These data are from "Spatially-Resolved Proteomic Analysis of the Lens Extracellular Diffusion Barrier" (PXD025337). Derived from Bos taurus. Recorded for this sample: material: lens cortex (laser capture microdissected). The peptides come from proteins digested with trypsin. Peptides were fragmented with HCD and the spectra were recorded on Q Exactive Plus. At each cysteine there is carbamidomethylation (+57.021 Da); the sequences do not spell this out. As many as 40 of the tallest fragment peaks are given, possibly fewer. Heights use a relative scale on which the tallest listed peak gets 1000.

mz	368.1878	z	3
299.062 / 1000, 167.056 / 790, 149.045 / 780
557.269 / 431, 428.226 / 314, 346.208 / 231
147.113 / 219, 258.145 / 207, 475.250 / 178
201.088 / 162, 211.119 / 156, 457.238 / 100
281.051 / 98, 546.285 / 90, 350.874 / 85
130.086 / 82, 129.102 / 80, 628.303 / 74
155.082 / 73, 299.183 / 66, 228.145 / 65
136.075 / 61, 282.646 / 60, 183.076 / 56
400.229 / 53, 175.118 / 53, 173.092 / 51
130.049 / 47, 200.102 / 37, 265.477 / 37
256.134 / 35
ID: ARAEEAEAQK
How sure: almost certain, 99%
Modified residues: none; Molecular formula: C44H75N15O18; Calculated mass: 1101.5415 Da; Bond coverage: 7 of 9; Source protein: Plectin (PLEC, A0A3Q1MRS3); Measured neutral mass: 1101.542 Da; Residues whose order the peaks leave open: A1-R2, A8-Q9
Ions assigned:
- 129.102: y1-H2O
- 130.086: y1-NH3
- 147.113: y1
- 211.119: b2-NH3
- 228.145: b2
- 258.145: y2-NH3
- 299.183: b3
- 346.208: y3
- 400.229: a4
- 428.226: b4
- 457.238: y4-H2O
- 475.250: y4
- 546.285: y5
- 557.269: b5
- 628.303: b6